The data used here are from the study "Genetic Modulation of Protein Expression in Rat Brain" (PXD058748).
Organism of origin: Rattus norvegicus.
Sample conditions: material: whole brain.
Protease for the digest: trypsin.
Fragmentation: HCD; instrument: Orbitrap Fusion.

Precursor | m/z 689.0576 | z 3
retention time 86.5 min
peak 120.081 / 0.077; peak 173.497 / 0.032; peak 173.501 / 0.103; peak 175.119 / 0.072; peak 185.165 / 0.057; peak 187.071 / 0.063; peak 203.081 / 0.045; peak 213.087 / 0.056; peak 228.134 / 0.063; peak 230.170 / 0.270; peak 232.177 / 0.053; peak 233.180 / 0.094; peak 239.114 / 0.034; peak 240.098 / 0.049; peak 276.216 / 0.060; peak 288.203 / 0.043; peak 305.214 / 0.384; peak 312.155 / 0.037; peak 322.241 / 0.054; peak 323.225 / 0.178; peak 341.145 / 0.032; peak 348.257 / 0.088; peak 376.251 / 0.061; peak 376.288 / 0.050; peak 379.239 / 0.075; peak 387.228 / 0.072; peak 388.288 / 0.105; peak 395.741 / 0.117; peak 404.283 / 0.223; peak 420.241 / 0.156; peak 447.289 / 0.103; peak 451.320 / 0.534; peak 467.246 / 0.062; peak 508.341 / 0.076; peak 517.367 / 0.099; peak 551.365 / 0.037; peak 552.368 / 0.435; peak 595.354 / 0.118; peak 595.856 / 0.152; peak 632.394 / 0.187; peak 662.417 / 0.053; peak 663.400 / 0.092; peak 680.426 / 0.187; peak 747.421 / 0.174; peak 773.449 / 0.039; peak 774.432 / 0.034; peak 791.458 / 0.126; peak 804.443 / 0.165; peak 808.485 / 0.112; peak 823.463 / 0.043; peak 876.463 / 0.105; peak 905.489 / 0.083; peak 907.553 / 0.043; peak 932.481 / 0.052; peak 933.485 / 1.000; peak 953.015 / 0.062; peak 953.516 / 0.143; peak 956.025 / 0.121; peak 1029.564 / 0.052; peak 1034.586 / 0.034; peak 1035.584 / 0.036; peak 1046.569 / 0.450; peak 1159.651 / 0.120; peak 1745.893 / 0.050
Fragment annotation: 305.214 intact tag, 420.241 b_1, 451.320 y_1, 508.341 y_2, 595.354 y_7++, 595.856 y_7++ isotope, 632.394 b_3, 823.463 y_4, 876.463 b_5
Assignment: [+304.2071]-DVLEDIPRWEGK[+304.2071]
Probability: 98%
Calculated mass: 2064.1501 Da | Precursor error: +0.4 ppm | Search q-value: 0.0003 | Taxon: Rattus norvegicus | Stretches of unproven order: V2-L3, E4-D5, I6-R8, W9-E10
Probable second peptide in the scan: [+304.2071]-VLDDGELLVQQTK[+304.2071] (3+, m/z 689.40): 517.367 b_2, 552.368 y_2, 680.426 y_3, 747.421 b_4, 804.443 b_5, 808.485 y_4, 907.553 y_5, 933.485 b_6, 1046.569 b_7, 1159.651 b_8